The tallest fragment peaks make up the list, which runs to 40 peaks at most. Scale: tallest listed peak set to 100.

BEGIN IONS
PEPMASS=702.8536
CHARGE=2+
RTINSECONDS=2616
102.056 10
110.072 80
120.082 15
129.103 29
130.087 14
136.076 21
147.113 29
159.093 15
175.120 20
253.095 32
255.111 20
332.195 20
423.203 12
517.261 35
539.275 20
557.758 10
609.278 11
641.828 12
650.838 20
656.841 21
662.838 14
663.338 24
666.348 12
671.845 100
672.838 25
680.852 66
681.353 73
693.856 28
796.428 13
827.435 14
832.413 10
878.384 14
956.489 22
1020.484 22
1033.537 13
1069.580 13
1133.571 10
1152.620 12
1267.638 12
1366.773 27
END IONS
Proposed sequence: HDGLWSYTIGQK (prob. 99%)
Modified residues: none | Molecular formula: C64H93N17O19 | Theoretical neutral mass: 1403.6834 Da | Precursor error: +6.6 ppm | Explained intensity: 34% | Bond coverage: 6 of 11 | Protein's organism: Saccharomyces cerevisiae | Observed mass: 1403.693 Da
Peak annotations: H immonium (110.07); y1-H2O (129.10); y1-NH3 (130.09); Y immonium (136.08); y1 (147.11); W immonium (159.09); b2 (253.10); y3 (332.20); b4 (423.20); b5 (609.28); precursor-H2O^2 (693.86); y7 (796.43); y10 (1152.62); y11 (1267.64)

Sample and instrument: The sample was sourced from Saccharomyces cerevisiae. The study screens AMPylated (and phosphorylated) proteins in yeast mitochondria from wild-type cells and cells lacking the SelO-family AMPylase Fmp40. Percoll-purified mitochondria from both strains were analysed label-free, alongside Trx3-myc pull-downs from both backgrounds. A role for Atp16 serine 29 modification in ATP synthase coupling was then tested with point mutants. Sample conditions: material: mitochondria; genotype: wild type; method: Orbitrap Exploris 480, DDA positive mode. The protease used was trypsin. Precursors were fragmented using HCD.